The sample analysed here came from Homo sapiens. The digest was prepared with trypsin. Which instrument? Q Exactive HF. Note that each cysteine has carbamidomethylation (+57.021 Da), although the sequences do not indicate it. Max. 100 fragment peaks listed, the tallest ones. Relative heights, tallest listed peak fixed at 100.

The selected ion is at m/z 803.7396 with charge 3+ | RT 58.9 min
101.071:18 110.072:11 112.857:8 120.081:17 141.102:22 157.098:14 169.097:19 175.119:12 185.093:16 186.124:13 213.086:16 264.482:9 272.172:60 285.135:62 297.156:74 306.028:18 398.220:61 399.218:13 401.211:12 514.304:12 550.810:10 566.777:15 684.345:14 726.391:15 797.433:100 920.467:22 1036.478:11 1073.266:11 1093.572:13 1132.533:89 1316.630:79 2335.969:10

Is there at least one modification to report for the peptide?
No.

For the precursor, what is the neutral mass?
2408.197 Da, which is the difference m/z − 1.00728 multiplied by 3.

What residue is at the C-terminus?
The residue is arginine (R).

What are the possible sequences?
  FHILSQAPAQPSPDMFQLEPR [99%]

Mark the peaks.
101.071 = immonium Q | 110.072 = immonium H | 120.081 = immonium F | 141.102 = internal AP-CO | 157.098 = internal PS-CO | 169.097 = internal AP | 175.119 = y(1) | 185.093 = internal PS | 213.086 = internal PD | 272.172 = y(2) | 285.135 = b(2) | 297.156 = internal QAP | 398.220 = b(3) | 399.218 = b(7)++ | 401.211 = y(3) | 514.304 = y(4) | 566.777 = y(9)++ | 726.391 = b(6) | 797.433 = b(7) | 920.467 = y(7) | 1093.572 = b(10) | 1132.533 = y(9) | 1316.630 = y(11)

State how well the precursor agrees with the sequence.
Theoretical m/z 803.7388; mass error +0.9 ppm.